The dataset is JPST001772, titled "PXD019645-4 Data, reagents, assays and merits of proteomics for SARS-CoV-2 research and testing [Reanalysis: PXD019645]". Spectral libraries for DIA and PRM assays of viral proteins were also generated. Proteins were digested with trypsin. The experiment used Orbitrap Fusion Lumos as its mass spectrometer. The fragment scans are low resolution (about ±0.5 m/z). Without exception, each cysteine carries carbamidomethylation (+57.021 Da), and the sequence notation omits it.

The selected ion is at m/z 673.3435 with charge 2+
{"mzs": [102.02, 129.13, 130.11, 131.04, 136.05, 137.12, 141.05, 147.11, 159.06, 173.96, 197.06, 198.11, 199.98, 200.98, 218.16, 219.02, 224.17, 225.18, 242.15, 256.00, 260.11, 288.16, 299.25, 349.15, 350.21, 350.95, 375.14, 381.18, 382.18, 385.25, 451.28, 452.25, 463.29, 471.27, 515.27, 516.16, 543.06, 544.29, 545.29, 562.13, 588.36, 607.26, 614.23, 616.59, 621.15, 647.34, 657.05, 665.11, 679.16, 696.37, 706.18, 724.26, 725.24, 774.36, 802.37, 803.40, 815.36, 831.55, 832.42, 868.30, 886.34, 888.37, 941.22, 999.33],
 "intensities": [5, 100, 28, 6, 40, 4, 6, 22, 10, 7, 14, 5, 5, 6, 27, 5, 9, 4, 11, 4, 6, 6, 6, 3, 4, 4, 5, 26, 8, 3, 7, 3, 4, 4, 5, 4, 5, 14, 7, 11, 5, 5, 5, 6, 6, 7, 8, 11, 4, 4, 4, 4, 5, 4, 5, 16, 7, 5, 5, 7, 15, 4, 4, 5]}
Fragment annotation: 147.11 y1 | 218.16 y2 | 381.18 y3 | 544.29 y4 | 831.55 y6 | 242.15 b2 | 299.25 b3 | 515.27 b5 | 802.37 b7 | 129.13 y1-H2O | 224.17 b2-H2O | 588.36 a6 | 665.11 p-NH3 2+ | 136.05 immonium Y | 159.06 immonium W | 545.29 y4 13C
Top hit: KLGTDTWYYAK
Est. probability: 99%
Explained intensity: 50%
Measured neutral mass: 1344.672 Da
Stretches of unproven order: K1-L2, T4-D5, T6-W7